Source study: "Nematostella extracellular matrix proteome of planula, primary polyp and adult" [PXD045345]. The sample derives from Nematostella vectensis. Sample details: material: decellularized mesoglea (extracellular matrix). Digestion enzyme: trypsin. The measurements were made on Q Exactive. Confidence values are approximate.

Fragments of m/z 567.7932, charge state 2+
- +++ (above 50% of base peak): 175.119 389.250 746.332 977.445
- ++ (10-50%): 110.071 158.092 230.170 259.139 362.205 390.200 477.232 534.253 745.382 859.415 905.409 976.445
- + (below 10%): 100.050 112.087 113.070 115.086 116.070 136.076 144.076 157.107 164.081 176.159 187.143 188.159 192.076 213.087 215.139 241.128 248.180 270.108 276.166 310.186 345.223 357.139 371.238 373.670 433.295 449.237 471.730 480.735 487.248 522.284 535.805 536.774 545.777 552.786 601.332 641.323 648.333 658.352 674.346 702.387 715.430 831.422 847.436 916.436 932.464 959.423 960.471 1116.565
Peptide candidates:
#1 [+229.1629]-C[+57.0215]SGPDLTR | 99%
Modifications: a TMT 6/10/11-plex tag on the N-terminus and carbamidomethylation on C1
Cleavages seen: 6 of 7
From protein: Uncharacterized protein (NEMVEDRAFT_v1g217833, A7SUV6)
Organism: Nematostella vectensis
Neutral mass: 1133.572 Da
Assigned peaks: imm R-NH3 at 112.087, y1-H2O at 157.107, y1-NH3 at 158.092, y1 at 175.119, int LT-CO at 187.143, int PD at 213.087, int LT at 215.139, tag ion at 230.170, y2-NH3 at 259.139, int GPD at 270.108, y2 at 276.166, int SGPD at 357.139, a1 at 362.205, y3-H2O at 371.238, y3 at 389.250, b1 at 390.200, a2 at 449.237, b2 at 477.232, y4-NH3 at 487.248, b3 at 534.253, y5 at 601.332, y6-NH3 at 641.323, y6 at 658.352, y7 at 745.382, b5 at 746.332, a6 at 831.422, b6 at 859.415, a7 at 932.464, b7 at 960.471